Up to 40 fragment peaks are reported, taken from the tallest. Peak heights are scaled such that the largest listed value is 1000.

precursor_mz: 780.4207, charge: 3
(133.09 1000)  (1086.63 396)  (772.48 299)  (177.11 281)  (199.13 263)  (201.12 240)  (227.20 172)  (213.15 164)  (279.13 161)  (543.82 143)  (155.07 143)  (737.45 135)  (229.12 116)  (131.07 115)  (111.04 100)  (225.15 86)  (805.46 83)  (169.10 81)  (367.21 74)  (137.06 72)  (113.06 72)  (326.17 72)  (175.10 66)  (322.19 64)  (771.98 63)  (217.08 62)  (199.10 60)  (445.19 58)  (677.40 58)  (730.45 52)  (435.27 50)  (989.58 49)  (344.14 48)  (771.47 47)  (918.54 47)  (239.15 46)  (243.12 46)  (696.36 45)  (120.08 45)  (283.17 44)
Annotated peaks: 322.19: y2+ +FR, 435.27: y3+ +L, 677.40: y5+ +EL, 805.46: y6+ +Q, 918.54: y7+ +L, 989.58: y8+ +A, 1086.63: y9+ +P, 543.82: y9++, 229.12: b2+ +DL, 344.14: b3+ +D, 445.19: b4+ +T, 201.12: a2+, 326.17: int. PDL, 120.08: Imm-F
Hits:
1. DLDTPDLLEQLPALQELLFR (confidence 0.99)
Modified residues: none | Formula: C106H171N25O34 | Theoretical neutral mass: 2338.2420 Da | Precursor mass error: -0.8 ppm | Intensity explained: 28% | Residues the ladder does not order: D1-L2, P5-L11, E16-L17, F19-R20

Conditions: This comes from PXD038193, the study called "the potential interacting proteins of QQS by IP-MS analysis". Sampled organism(s): Arabidopsis thaliana. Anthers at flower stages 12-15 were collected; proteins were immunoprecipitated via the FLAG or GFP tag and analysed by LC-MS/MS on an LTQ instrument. Experimental condition: material: anthers; time: flower stage 12-15; genotype: wild type; extract: anti-FLAG immunoprecipitation. Proteins were digested with trypsin. Instrument: LTQ, HCD.